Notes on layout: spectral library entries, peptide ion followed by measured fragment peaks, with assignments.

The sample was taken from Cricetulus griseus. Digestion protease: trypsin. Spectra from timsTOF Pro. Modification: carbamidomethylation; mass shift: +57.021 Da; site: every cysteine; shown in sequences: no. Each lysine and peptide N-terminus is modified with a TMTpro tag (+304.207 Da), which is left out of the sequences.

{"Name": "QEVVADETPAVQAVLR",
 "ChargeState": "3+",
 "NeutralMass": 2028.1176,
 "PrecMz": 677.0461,
 "moz": [140.072,141.100,142.106,155.087,156.107,158.093,169.099,173.148,175.120,187.075,194.082,200.079,203.104,213.086,217.107,228.134,231.099,240.109,253.244,255.250,257.160,261.270,263.278,265.284,267.291,285.184,307.183,317.154,335.155,341.232,343.210,353.162,369.180,370.236,372.204,391.192,397.224,433.280,450.239,458.315,463.202,467.260,562.314,566.329,569.337,586.368,633.386,661.384,666.338,668.419,680.418,685.437,756.476,760.452,802.251,809.546,831.501,853.524,916.979,918.458,946.509,954.575,1199.616,1269.624],
 "rel": [4.70,33.45,4.25,5.16,19.69,8.47,31.71,3.57,10.40,2.82,2.29,3.73,5.08,3.33,5.06,3.04,5.80,2.84,24.79,38.84,36.21,27.64,32.42,33.23,35.77,18.13,6.79,15.82,2.36,4.33,15.93,2.32,3.96,4.06,2.51,3.26,6.18,10.46,3.65,3.65,2.39,2.43,49.83,2.52,3.55,6.85,5.62,50.24,2.30,2.46,2.51,9.88,15.81,21.26,2.41,2.59,5.31,100.00,3.47,2.36,10.55,11.49,2.45,3.03],
 "assignment": ["","","","","","y1-NH3","PA internal","","y1","","","","ET-CO internal","ET-H2O internal","","VQ internal","ET internal","","","","","","","","","","","","","","","","","","","","","b1","","y4","","PAVQA internal","b2","PAVQAV internal","y5-NH3","y5","a3","b3","","y6-NH3","","y6","y7","b4","","","b5","y8","","","b6","y9","",""]}
ID confidence: 99%

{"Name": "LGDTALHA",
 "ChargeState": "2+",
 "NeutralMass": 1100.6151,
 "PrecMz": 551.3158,
 "moz": [110.072,120.065,136.078,143.108,171.092,174.107,179.151,199.074,209.108,223.160,227.114,231.121,233.169,234.124,237.120,253.240,255.250,259.264,263.206,265.284,287.163,293.165,305.210,311.172,345.213,355.255,361.183,389.304,396.162,418.299,434.258,451.324,458.227,459.332,475.322,493.331,504.292,507.317,508.338,518.344,566.344,574.362,579.350,589.343,590.345,606.363,633.350,643.411,647.385,663.402,673.387,684.326,686.367,690.422,691.392,705.390,718.417,734.436,744.427,761.460,762.434,847.517,875.517,941.486],
 "rel": [100.00,3.23,12.66,3.85,3.07,2.25,2.15,1.91,1.26,1.34,4.34,2.82,2.37,1.08,4.12,54.93,60.79,59.67,53.17,70.36,4.35,2.88,2.28,6.49,4.98,3.58,3.30,1.12,1.31,4.68,1.10,2.25,1.41,1.33,1.73,1.07,2.11,1.87,1.01,1.46,2.36,1.06,1.17,1.02,20.34,1.52,2.46,1.12,3.48,3.47,6.17,1.00,1.14,4.07,19.63,1.13,2.87,11.77,4.07,1.31,24.22,1.98,5.32,2.15],
 "assignment": ["Imm-H","","","","","","","","","","y2","","","","","","","","","","","","","","","","","","","b1","","","","","b2","","","","","","","","","","b3","","","","","a4","b4-H2O","y7","","","b4","","","a5","b5-H2O","","b5","a6","b6",""]}
ID confidence: 98%

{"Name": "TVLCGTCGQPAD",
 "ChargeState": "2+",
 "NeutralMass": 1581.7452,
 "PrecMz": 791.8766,
 "moz": [116.022,119.083,125.060,141.100,153.067,155.076,157.098,167.084,169.099,173.133,180.113,205.080,218.060,219.138,253.242,257.255,259.264,261.272,265.284,267.086,269.070,287.020,302.134,315.202,317.130,319.116,336.137,345.072,346.116,361.128,369.310,372.734,406.262,468.270,469.253,493.239,505.332,577.290,590.393,618.413,637.325,682.378,689.846,750.453,778.442,788.453,834.458,835.470,845.476,892.488,909.524,918.499,936.515,1063.575,1093.513,1096.540,1153.579,1170.596,1253.637,1267.684,1281.628,1407.694,1581.886,1586.778],
 "rel": [6.79,14.05,5.18,95.80,7.48,5.68,4.84,7.05,44.65,5.02,4.77,8.99,4.77,6.54,100.00,97.95,81.35,74.80,93.16,10.82,4.83,7.51,32.62,6.38,5.14,4.62,4.61,9.39,4.70,7.31,4.00,7.40,5.82,3.98,5.24,5.16,31.18,4.13,4.74,44.04,4.07,3.98,4.71,4.78,53.47,14.20,4.15,31.05,10.17,7.60,4.48,8.68,54.79,5.01,5.58,10.26,12.70,5.47,14.01,4.84,32.18,5.92,13.75,29.25],
 "assignment": ["","","","","","","","","","","","y2","","","","","","","","","","","y3","","","","","","CGQ internal","","","","b1","","","","b2","","","b3","","","","a4","b4","","","b5","","","","b6-H2O","b6","","","b7","b8","","a9","","b9","","",""]}
ID confidence: 99%

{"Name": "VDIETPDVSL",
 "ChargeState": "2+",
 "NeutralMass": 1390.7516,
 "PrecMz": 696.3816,
 "moz": [102.055,120.081,141.099,157.067,173.128,185.095,186.095,188.111,195.080,197.130,213.090,219.133,230.174,249.156,251.250,253.242,255.250,259.264,261.270,263.272,267.290,296.119,300.186,303.075,315.188,317.203,333.154,337.165,361.188,373.232,376.290,399.187,401.252,404.281,424.250,471.768,490.237,514.774,519.311,528.786,530.278,547.709,628.437,631.392,632.392,644.395,675.397,708.396,733.449,761.431,788.485,816.477,818.463,834.491,844.475,862.484,915.524,917.454,953.481,959.628,1003.552,1035.638,1038.516,1074.561],
 "rel": [6.54,6.22,17.22,3.01,8.75,32.50,3.65,3.96,4.32,3.17,15.45,9.59,2.80,4.43,39.97,55.81,100.00,66.11,84.23,89.16,68.60,4.06,3.12,3.71,6.22,8.84,4.36,6.30,4.90,6.74,4.47,6.05,8.10,13.79,3.10,6.20,2.83,2.85,45.26,10.58,6.44,2.73,3.23,8.69,43.33,2.91,3.36,3.52,12.06,75.05,4.33,4.44,24.23,8.17,14.31,58.11,3.08,3.52,12.27,5.13,3.95,5.94,3.30,27.42],
 "assignment": ["Imm-E","","","","","","","","","","","y2","","","","","","","","","","","y3-H2O","","","","","","","","a1","PDVS internal","","b1","","","","","b2","","y5","","","","b3","","","","","b4","","","","a5","b5-H2O","b5","","","","","","","","b7"]}
ID confidence: 99%